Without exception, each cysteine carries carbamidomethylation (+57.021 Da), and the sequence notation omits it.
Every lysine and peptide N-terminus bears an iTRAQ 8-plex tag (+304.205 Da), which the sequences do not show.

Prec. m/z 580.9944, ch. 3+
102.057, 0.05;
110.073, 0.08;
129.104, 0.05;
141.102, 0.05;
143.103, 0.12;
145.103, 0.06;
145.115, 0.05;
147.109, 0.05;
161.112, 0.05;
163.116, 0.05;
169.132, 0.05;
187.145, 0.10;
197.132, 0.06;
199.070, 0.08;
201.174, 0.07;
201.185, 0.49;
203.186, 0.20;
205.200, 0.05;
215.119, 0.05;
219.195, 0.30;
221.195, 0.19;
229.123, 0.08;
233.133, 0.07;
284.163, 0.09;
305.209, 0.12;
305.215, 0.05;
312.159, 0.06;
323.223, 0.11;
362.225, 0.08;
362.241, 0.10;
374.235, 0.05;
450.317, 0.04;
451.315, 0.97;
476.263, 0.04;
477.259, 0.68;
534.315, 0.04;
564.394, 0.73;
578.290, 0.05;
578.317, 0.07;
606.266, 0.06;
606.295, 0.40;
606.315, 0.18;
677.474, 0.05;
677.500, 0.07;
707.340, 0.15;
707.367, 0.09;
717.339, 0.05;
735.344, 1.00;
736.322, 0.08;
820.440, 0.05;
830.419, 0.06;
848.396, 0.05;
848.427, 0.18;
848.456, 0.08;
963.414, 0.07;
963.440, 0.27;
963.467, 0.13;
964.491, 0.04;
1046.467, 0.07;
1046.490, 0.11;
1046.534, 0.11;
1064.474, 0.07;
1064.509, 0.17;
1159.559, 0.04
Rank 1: GDEELDTLIK [0.99]
Mods: only the fixed ones
Theoretical neutral mass: 1739.9767 Da
Precursor error: -8.8 ppm
Share of listed intensity explained: 52%
Cleavages seen: 9 of 9
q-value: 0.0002
Precursor neutral mass: 1739.961 Da
Order not shown by the fragments: none
Marked peaks:
305.209: cleaved tag
362.241: b1
451.315: y1
477.259: b2
564.394: y2
578.317: a3
606.295: b3
677.474: y3
717.339: b4-H2O
735.344: b4
830.419: b5-H2O
848.427: b5
963.467: b6
1046.490: b7-H2O
1064.509: b7
1159.559: b8-H2O

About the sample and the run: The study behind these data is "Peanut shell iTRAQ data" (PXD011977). The sample was obtained from Arachis hypogaea. Sample conditions: run type: fraction series; material: shell; extract: high-pH reversed-phase peptide fraction; itraq channels: mixed treatment conditions. Digested with trypsin. Source instrument: TripleTOF 5600.